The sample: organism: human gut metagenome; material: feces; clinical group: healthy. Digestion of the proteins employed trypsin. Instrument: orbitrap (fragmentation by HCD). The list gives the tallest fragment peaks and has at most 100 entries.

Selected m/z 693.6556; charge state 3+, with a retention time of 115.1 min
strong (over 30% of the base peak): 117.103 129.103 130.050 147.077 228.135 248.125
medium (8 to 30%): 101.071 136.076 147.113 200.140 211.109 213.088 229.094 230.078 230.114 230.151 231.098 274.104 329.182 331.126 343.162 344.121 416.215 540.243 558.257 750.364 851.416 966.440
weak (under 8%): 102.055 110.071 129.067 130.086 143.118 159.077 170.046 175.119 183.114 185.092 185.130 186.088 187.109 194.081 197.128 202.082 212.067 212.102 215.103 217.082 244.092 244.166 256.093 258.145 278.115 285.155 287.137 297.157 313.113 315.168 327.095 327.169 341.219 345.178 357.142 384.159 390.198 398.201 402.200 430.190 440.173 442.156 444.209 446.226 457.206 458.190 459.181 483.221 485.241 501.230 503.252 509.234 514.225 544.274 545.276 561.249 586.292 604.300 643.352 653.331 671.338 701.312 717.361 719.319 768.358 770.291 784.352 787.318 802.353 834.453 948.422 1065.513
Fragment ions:
147.077 → y1
248.125 → y2
750.364 → y7
851.416 → y8
966.440 → y9
1065.513 → y10
228.135 → b2
329.182 → b3
501.230 → b5
558.257 → b6
671.338 → b7
129.067 → y1-H2O
130.050 → y1-NH3
230.114 → y2-H2O
231.098 → y2-NH3
948.422 → y9-H2O
211.109 → b2-NH3
483.221 → b5-H2O
540.243 → b6-H2O
653.331 → b7-H2O
768.358 → b8-NH3
200.140 → a2
159.077 → int. TG
187.109 → int. DV-CO
202.082 → int. ND-CO
215.103 → int. DV
217.082 → int. DT
229.094 → int. NN
230.078 → int. ND
230.151 → int. TK
256.093 → int. TGD-H2O
274.104 → int. TGD
285.155 → int. GIN
287.137 → int. QTG
327.169 → int. DTK-H2O
331.126 → int. TGDG
343.162 → int. GDGI
344.121 → int. NND
345.178 → int. DTK
402.200 → int. KTDG
446.226 → int. DTKT
457.206 → int. INND
101.071 → immonium Q
Candidate: VQTGDGINNDVDTKTDGTTQ
Match confidence: 0.99
Elemental formula: C82H135N25O38
Theoretical neutral mass: 2077.9400 Da
Explained intensity: 62%
Backbone bonds with an ion: 11 of 19
Precursor neutral mass: 2077.945 Da
Order not fixed by the main ion series: V1-Q2, G4-D5, N8-D10, K14-T18